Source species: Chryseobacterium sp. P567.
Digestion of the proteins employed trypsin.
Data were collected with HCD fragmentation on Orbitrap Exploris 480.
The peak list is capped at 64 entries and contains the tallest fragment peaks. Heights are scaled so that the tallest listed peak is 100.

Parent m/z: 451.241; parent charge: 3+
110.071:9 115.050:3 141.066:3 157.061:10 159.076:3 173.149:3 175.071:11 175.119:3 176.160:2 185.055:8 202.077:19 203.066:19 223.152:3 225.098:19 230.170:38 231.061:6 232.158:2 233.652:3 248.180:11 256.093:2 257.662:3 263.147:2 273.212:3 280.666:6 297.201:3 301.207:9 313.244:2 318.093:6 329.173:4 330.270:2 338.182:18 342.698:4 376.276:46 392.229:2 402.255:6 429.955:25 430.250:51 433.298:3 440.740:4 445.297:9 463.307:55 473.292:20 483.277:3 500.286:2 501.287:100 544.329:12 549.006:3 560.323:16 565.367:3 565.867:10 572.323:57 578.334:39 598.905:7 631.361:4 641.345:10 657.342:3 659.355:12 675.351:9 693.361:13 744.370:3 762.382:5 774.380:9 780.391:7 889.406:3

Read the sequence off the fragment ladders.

The precursor sits at m/z 451.241 with charge 3+, so the neutral mass is 1350.701 Da.

Start at 19.018 (water plus a proton) and follow the y series from the C-terminus:
y1 376.276: +357.258 = K(+229.16)
y2 463.307: +87.031 = S
y3 578.334: +115.027 = D
y4 693.361: +115.027 = D
y5 780.391: +87.030 = S
What is left from the last y ion to MH+: 571.32 = a stretch that the mass alone does not identify

b ladder from the N-terminus, baseline proton = 1.007:
b1 301.207: +300.200 = A with the terminal +229.16
b2 430.250: +129.043 = E
b3 501.287: +71.037 = A
b4 572.323: +71.036 = A
b5 659.355: +87.032 = S
b6 774.380: +115.025 = D
b7 889.406: +115.026 = D
Final b -> MH+ less water: 444.29 = a gap that may be K(+229.16) + S (this step gives no order)

Assigned peptide (tmt)-AEAASDDSK(tmt), theoretical mass 1350.703 Da.

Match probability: 0.99
Matched peaks: 501.287 [b3]; 572.323 [b4]; 463.307 [y2]; 430.250 [b2]; 376.276 [y1]; 578.334 [y3]; 230.170 [whole tag]; 473.292 [a3]; 203.066 [internal-SD]; 338.182 [y4-H2O 2+]; 560.323 [y3-H2O]; 693.361 [y4]; 544.329 [a4]; 659.355 [b5]; 175.071 [internal-SD-CO]; 641.345 [b5-H2O]; 675.351 [y4-H2O]; 445.297 [y2-H2O]; 301.207 [b1]; 774.380 [b6]; 185.055 [internal-SD-H2O]; 780.391 [y5]; 231.061 [internal-DD]; 402.255 [a2]; 280.666 [y3-H2O 2+]; 318.093 [internal-SDD]; 762.382 [y5-H2O]; 631.361 [a5]; 483.277 [b3-H2O]; 223.152 [y2-H2O 2+]; 141.066 [internal-AS-H2O]; 159.076 [internal-AS]; 273.212 [a1]; 889.406 [b7]; 232.158 [y2 2+]